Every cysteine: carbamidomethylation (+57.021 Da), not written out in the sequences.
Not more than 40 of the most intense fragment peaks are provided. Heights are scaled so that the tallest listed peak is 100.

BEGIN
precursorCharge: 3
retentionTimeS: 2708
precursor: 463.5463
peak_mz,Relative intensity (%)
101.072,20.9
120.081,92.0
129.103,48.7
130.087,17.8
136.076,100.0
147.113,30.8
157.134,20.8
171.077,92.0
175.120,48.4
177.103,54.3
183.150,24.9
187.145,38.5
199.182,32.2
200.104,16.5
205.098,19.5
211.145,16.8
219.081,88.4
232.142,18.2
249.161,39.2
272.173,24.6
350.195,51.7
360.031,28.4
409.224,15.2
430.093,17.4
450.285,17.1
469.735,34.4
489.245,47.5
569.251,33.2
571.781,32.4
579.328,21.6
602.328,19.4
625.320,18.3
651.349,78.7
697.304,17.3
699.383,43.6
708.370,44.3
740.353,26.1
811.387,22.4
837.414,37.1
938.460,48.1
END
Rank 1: DMGFTEEEFKR
Chance of being right: 99%
PTMs: none
Elemental formula: C60H89N15O21S
Theoretical neutral mass: 1387.6078 Da
Bonds covered: 7 of 10
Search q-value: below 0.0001
Source protein: Adenosine deaminase (ADA, P00813)
Observed mass: 1387.617 Da
Ions assigned: 120.081 F immonium, 219.081 a2, 175.120 y1, 938.460 y7, 708.370 y5, 837.414 y6, 469.735 y7²⁺, 571.781 y9²⁺, 579.328 y4, 450.285 y3

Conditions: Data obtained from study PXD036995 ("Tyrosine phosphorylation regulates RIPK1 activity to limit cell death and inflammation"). The sample is from Homo sapiens. The sample: strain: HEK293T; material: cells; genotype: overexpression of Flag-tagged human RIPK1; treatment: anti-Flag pull-down of Flag-RIPK1; extract: anti-Flag immunoprecipitate, in-gel tryptic digest. Enzyme: trypsin. Note that the data were acquired on Orbitrap Fusion with HCD fragmentation.